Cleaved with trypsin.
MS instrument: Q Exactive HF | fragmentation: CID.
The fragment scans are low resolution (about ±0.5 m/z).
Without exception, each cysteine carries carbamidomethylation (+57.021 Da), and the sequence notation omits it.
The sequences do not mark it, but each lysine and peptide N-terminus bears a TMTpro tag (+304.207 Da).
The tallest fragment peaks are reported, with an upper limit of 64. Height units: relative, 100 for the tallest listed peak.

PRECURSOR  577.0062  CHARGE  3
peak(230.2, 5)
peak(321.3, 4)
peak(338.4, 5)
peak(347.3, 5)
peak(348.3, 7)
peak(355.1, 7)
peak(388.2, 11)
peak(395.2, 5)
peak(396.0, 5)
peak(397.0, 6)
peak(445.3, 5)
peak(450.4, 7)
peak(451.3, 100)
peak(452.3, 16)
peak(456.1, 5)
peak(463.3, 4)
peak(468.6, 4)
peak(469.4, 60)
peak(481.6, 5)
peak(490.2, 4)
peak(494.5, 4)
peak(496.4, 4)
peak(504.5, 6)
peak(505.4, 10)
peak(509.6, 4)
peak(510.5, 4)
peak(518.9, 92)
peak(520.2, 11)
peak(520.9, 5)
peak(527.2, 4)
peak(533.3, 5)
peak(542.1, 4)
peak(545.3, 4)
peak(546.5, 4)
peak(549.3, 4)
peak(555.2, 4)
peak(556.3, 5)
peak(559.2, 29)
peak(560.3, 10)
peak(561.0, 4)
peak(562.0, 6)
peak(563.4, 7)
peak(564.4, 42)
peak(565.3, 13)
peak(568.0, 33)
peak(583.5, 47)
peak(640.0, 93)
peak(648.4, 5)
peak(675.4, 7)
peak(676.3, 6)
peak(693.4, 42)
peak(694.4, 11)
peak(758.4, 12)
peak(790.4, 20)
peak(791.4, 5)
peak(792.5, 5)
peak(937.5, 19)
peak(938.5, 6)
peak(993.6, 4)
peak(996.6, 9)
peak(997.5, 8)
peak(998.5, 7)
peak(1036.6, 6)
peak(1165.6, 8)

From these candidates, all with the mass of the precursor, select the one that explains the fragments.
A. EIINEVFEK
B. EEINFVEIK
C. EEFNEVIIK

Candidate B.

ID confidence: 99%
Fragment matches: y4-NH3++ or y4-H2O++ at 388.2 | y4++ at 397.0 | y1 at 451.3 | y1 isotope at 452.3 | b5++ at 469.4 | b6++ at 518.9 | y6++ at 527.2 | b2-H2O at 545.3 | b2 at 563.4 | y2 at 564.4 | y2 isotope at 565.3 | b7++ at 583.5 | b8++ at 640.0 | y3-H2O at 675.4 | y3 at 693.4 | y3 isotope at 694.4 | b4 at 790.4 | b4 isotope at 791.4 | y4 at 792.5 | b5 at 937.5 | b5 isotope at 938.5 | b6 at 1036.6 | b7 at 1165.6